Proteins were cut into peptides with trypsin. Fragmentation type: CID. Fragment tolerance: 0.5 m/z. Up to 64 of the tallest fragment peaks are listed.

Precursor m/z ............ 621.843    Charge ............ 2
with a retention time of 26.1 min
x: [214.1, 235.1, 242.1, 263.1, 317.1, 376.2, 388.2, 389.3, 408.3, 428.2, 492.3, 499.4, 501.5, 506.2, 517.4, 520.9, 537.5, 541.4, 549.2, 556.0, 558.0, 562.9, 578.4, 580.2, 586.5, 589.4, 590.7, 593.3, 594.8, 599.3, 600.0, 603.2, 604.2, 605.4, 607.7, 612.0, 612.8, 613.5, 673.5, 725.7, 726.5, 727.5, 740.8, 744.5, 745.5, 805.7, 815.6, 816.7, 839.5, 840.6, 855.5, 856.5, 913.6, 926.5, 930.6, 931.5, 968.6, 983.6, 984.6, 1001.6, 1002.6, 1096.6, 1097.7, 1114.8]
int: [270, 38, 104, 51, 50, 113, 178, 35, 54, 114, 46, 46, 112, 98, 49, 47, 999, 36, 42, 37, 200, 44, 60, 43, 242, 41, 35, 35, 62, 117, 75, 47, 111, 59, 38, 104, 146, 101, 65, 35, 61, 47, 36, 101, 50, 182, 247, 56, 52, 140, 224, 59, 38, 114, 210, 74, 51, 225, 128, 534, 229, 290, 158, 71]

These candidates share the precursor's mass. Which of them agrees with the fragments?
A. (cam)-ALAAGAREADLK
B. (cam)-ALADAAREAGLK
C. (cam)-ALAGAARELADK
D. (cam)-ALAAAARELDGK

(B)
b and y ions matched to peaks: 10 for A, 22 for B, 8 for C and 8 for D.

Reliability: probable
Peak identities: a2 at 214.1, y3 at 317.1, y4 at 388.2, y4 13C at 389.3, y8^2 at 408.3, b4 at 428.2, y10^2 at 501.5, y5 at 517.4, y11^2 at 558.0, prec-18^2 at 612.8, y6 at 673.5, y7 at 744.5, y7 13C at 745.5, y8 at 815.6, y8 13C at 816.7, b8 at 855.5, b8 13C at 856.5, y9-17 at 913.6, b9 at 926.5, y9 at 930.6, y9 13C at 931.5, b10 at 983.6, b10 13C at 984.6, y10 at 1001.6, y10 13C at 1002.6, b11 at 1096.6, b11 13C at 1097.7, y11 at 1114.8